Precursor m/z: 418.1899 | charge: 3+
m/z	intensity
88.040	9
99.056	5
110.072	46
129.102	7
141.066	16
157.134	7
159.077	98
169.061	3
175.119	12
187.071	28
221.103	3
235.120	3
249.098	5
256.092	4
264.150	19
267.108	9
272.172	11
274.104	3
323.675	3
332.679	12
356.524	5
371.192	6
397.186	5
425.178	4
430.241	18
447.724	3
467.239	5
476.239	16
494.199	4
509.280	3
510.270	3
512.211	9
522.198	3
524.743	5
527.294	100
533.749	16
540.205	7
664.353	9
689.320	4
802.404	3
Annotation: {"175.119": "y1", "430.241": "y4", "527.294": "y5", "264.150": "y5²⁺", "664.353": "y6", "332.679": "y6²⁺", "447.724": "y8²⁺", "476.239": "y9²⁺", "533.749": "y10²⁺", "187.071": "b2", "509.280": "y5-H2O", "510.270": "y5-NH3", "323.675": "y6-H2O²⁺", "524.743": "y10-H2O²⁺", "169.061": "b2-H2O", "88.040": "a1", "159.077": "a2", "274.104": "a3", "235.120": "int HP", "249.098": "int EH-H2O", "267.108": "int EH", "425.178": "int GTEH", "110.072": "imm. H"}
Plausible peptides: {"DADGTEHPPTGR": 0.99}
Chemical formula: C50H77N17O21; Calculated mass: 1251.5480 Da; Error: -0.1 ppm; From protein: SnoaL-like domain-containing protein (FRAAL5602, Q0RE76); Observed mass: 1251.548 Da; Order taken from the database: D1-A2, T5-E6, P9-G11

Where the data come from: The origin of the sample is Frankia alni ACN14a. Experimental condition: strain: ACN14a. Proteolysis was carried out with trypsin. Source instrument: Q Exactive.